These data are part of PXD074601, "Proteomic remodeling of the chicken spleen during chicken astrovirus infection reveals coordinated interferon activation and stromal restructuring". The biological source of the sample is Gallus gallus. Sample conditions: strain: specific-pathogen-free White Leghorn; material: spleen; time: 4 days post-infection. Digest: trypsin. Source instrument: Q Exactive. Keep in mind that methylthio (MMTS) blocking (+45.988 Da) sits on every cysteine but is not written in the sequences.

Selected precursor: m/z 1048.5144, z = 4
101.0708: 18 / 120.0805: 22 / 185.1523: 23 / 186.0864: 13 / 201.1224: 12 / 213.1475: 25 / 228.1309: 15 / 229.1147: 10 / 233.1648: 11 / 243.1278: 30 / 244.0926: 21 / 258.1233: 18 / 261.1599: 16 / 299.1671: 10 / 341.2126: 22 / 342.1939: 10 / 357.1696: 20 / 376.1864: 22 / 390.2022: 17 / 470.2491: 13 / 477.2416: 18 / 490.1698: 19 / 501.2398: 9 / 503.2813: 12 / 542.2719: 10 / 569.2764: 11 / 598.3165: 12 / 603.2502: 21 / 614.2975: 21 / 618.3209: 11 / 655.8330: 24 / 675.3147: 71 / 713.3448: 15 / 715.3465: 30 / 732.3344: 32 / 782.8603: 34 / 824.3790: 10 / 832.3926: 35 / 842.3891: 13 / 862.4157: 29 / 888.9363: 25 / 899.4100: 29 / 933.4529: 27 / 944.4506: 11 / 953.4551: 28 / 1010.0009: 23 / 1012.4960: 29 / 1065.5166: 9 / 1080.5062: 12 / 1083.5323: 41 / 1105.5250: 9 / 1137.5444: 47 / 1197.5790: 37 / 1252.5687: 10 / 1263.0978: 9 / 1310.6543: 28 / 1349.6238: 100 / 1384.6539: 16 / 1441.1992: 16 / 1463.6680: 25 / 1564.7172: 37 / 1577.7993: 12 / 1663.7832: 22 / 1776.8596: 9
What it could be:
  IVQEQDEGLANILDQMDIFLEIVTNPDGFAFTHTSNR (99%)
Mods: none | Molecular formula: C184H284N48O62S | Theoretical neutral mass: 4190.0266 Da | Mass error: +0.4 ppm | Matched intensity: 76% | Backbone bonds with an ion: 24 of 36 | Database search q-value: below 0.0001 | Order taken from the database: I1-Q5, D14-Q15, M16-F19, G28-F29, T34-R37
Assignments:
- 1349.6238: y12
- 675.3147: y12²⁺
- 1137.5444: y10
- 1083.5323: b10
- 1564.7172: y14
- 1197.5790: b11
- 832.3926: y15²⁺
- 782.8603: y14²⁺
- 732.3344: y13²⁺
- 715.3465: y6
- 899.4100: b8
- 862.4157: y7
- 1012.4960: b9
- 1310.6543: b12
- 953.4551: y17²⁺
- 933.4529: y8
- 888.9363: y16²⁺
- 1463.6680: y13
- 1010.0009: y18²⁺
- 120.0805: Imm-F
- 376.1864: int(DIF)
- 1663.7832: y15
- 614.2975: y5
- 244.0926: int(QD)
- 477.2416: y4
- 101.0708: Imm-Q
- 390.2022: int(FLE)
- 261.1599: int(IF)
- 1441.1992: y25²⁺
- 1384.6539: y24²⁺
- 713.3448: b6
- 842.3891: b7
- 186.0864: int(AN)
- 201.1224: int(VT)
- 598.3165: b5
- 569.2764: y10²⁺
- 233.1648: int(IF-CO)
- 944.4506: y17-H2O²⁺
- 824.3790: b7-H2O
- 1252.5687: y11
- 1263.0978: y22²⁺
- 1776.8596: y16
- 1065.5166: b10-H2O